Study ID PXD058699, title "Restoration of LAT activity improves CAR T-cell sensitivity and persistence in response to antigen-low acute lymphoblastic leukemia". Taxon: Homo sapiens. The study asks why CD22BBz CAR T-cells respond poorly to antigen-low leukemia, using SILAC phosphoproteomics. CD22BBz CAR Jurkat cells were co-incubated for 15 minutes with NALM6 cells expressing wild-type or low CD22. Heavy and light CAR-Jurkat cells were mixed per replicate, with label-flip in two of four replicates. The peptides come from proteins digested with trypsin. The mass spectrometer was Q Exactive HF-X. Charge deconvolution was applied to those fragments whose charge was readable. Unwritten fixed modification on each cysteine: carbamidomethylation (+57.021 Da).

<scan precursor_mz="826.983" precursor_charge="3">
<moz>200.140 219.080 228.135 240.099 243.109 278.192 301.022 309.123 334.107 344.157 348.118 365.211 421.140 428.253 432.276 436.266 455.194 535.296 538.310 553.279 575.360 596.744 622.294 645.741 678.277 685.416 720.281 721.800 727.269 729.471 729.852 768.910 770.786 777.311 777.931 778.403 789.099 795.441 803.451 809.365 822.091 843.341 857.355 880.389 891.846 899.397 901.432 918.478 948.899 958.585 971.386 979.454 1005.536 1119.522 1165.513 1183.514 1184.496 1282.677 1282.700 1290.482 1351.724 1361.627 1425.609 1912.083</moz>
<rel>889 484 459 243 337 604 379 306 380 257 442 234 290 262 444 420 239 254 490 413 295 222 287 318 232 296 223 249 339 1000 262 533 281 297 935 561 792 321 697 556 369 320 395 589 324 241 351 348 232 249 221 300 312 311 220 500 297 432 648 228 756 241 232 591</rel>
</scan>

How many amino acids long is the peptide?
A total of 23 residues.

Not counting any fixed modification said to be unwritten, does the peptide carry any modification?
Yes. On the peptide: oxidation on M12, phosphorylation on S16 and a heavy SILAC label on R23.

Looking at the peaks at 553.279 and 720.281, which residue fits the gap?
A residue mass of 166.998, that of serine (S) with phosphorylation, matches the observed gap of 167.002.

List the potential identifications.
SMDSYLNQSYGM[Oxidation]DNHS[Phospho]GGGGGSR[Label:13C(6)]
Assignment confidence: probable

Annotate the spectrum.
219.080 b2+, 334.107 b3+, 421.140 b4+, 553.279 y7+, 596.744 y13-H3PO4++, 622.294 y8-H3PO4+, 645.741 y13++, 678.277 y14-H3PO4++, 720.281 y8+, 721.800 y15-H3PO4++, 727.269 y14++, 770.786 y15++, 891.846 y17++, 899.397 y18-H3PO4++, 971.386 y10+, 1290.482 y13+

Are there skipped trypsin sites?
Count: 0.

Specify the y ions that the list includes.
y7, y8, y10, y13, y14, y15 and y17.

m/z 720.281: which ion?
What appears at m/z 720.281 is y8+, namely the last 8 residues (SGGGGGSR), charge 1+.